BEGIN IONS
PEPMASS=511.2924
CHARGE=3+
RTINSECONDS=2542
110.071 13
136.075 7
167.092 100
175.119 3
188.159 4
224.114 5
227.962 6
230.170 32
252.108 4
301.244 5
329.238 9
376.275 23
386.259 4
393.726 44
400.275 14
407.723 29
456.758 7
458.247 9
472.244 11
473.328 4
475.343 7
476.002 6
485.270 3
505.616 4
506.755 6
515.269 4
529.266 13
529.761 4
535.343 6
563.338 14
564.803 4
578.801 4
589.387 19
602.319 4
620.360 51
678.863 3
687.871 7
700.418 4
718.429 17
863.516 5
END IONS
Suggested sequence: [TMT6plex]-VAYGH[Carbamidomethyl]ENVK[TMT6plex]
P(correct): 90%
Mods: a TMT 6/10/11-plex tag on the N-terminus, carbamidomethylation on H5 and a TMT 6/10/11-plex tag on K9 | Elemental formula: C63[13C]8H112N16[15N]2O19 | Mass error: -0.4 ppm | Source protein: Voltage-dependent anion-selective channel (porin, Q94920) | Protein positions: 115-123 | Taxon: Drosophila melanogaster | Measured neutral mass: 1530.855 Da | Order taken from the database: none
Peak identities: 376.275: y1 | 475.343: y2 | 589.387: y3 | 718.429: y4 | 456.758: y5++ | 485.270: y6++ | 602.319: y8++ | 329.238: b1 | 400.275: b2 | 563.338: b3 | 620.360: b4 | 407.723: b5++ | 472.244: b6++ | 529.266: b7++ | 578.801: b8++ | 700.418: y4-H2O | 301.244: a1 | 535.343: a3 | 505.616: precursor-NH3+++ | 224.114: int. GH[Carbamidomethyl]-CO | 252.108: int. GH[Carbamidomethyl] | 110.071: Imm-H | 136.075: Imm-Y | 230.170: whole tag

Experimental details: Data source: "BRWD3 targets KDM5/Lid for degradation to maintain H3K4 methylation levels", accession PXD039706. The sample was prepared from Drosophila melanogaster. Experimental condition: material: embryos; time: 18-24 h after egg laying; extract: anti-HA immunoprecipitation; mixed conditions: BRWD3-HA IP and Oregon-R control IP, 3 replicates each. The protease here was trypsin. Instrument = Orbitrap Fusion; fragmentation = HCD.